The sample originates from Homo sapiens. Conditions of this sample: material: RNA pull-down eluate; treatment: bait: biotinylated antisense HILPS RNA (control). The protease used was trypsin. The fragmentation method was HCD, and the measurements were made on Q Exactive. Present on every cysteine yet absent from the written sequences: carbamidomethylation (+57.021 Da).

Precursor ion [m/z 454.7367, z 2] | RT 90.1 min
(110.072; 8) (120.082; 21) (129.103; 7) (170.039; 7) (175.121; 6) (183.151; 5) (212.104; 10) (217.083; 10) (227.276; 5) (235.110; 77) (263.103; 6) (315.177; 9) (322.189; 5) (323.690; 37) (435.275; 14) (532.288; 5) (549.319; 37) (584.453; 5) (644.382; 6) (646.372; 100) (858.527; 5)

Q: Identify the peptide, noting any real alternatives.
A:
1) DFPNLFR	99%

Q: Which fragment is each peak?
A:
120.082 → imm F
175.121 → y1
212.104 → PN internal
235.110 → a2
263.103 → b2
315.177 → y5-NH3^2+
322.189 → y2
323.690 → y5^2+
435.275 → y3
532.288 → y4-NH3
549.319 → y4
646.372 → y5